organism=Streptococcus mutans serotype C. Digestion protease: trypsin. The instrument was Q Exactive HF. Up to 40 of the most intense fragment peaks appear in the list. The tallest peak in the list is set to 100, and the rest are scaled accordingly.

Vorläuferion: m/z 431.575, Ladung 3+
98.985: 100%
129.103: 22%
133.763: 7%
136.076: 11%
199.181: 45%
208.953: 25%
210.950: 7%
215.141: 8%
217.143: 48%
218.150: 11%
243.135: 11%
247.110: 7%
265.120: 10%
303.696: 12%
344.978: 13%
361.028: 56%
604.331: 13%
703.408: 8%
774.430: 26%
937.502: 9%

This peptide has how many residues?
11 residues long.

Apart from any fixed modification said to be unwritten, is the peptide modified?
Nope.

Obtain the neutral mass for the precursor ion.
1291.703 Da, the result of (m/z minus 1.00728) times 3.

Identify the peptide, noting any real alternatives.
- LIEYAVKEEAK (firm, 99%)

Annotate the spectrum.
218.15 [y2 +AK] | 604.33 [y5 +KEE] | 774.43 [y7 +AV] | 937.50 [y8 +Y] | 129.10 [y1-H2O] | 199.18 [a2] | 136.08 [Imm-Y]